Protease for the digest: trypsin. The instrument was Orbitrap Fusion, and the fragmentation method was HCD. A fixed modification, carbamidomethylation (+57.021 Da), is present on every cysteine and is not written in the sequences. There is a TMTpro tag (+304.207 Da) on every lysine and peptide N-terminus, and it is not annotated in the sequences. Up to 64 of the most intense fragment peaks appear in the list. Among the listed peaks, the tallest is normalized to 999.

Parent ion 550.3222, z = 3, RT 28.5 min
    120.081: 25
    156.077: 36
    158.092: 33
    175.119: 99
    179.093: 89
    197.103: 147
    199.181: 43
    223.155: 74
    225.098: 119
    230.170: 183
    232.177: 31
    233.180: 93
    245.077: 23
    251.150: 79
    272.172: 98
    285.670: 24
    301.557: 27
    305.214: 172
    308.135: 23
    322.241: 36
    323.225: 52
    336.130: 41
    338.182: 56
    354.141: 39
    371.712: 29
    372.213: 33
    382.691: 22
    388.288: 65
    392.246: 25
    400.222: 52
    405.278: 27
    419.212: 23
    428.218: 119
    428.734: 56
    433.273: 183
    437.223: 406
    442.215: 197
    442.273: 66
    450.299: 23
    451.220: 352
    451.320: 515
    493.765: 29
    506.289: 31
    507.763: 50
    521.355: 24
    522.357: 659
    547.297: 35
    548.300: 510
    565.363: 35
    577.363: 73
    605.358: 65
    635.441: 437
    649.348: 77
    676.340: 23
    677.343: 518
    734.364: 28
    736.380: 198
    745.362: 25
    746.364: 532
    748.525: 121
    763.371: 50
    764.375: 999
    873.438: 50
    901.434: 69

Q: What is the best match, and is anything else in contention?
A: QDESHLLAK
P(correct): 99%
Alternatives: none in contention

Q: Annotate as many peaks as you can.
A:
764.375,b4
522.357,y2
746.364,b4-H2O
677.343,b3
451.320,y1
548.300,b2
635.441,y3
451.220,b5++
736.380,a4
442.215,b5-H2O++
433.273,b1
305.214,intact tag
197.103,int(SH-CO)
748.525,y4
225.098,int(SH)
251.150,int(HL)
649.348,a3
223.155,int(HL-CO)
901.434,b5
338.182,int(SHL)
507.763,b6++
873.438,a5
336.130,int(ESH-H2O)
354.141,int(ESH)
405.278,a1
245.077,int(DE)

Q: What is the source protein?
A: Proenkephalin-A (Penk, P04094), residues 90 to 98.

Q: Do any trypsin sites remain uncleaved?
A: It has none.

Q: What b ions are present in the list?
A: b1, b2, b3, b4, b5 and b6.

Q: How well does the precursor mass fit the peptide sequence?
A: Calculation gives m/z 550.3220, hence an error of +0.4 ppm.